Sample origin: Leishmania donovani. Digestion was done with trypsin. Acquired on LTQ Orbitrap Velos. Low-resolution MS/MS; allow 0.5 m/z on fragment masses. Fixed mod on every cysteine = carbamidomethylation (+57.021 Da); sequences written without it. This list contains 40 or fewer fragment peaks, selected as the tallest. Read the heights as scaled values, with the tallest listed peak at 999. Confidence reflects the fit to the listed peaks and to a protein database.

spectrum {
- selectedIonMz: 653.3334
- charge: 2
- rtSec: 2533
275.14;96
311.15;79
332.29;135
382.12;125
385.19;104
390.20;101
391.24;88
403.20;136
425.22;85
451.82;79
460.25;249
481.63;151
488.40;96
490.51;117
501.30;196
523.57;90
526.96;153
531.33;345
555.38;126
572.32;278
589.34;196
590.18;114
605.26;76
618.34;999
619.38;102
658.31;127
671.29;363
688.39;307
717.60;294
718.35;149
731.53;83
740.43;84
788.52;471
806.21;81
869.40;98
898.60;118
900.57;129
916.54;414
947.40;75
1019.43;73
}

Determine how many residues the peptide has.
It contains 13 residues.

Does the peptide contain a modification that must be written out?
No.

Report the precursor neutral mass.
With 1.00728 as the proton mass, (m/z − 1.00728) × 2 = 1304.652 Da.

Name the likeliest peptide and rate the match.
1. FNQQAVSAGANAK, very strong

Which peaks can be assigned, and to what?
y(3) (332.29) | y(4) (403.20) | y(5) (460.25) | y(6) (531.33) | y(7) (618.34) | y(9) (788.52) | y(10) (916.54) | b(3) (390.20) | b(5) (589.34) | b(6) (688.39) | y(4)-H2O (385.19) | b(4)-NH3 (501.30) | b(5)-NH3 (572.32) | y(7) 13C (619.38)

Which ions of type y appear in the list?
y3, y4, y5, y6, y7, y9 and y10.

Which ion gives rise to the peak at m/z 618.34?
Peak at m/z 618.34, assigned y(7): the last 7 residues (SAGANAK), charge 1+.

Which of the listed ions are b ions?
b3, b5 and b6.

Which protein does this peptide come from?
Helix-turn-helix family protein (CGC20_9230, A0A3S7WV69), residues 58 to 70.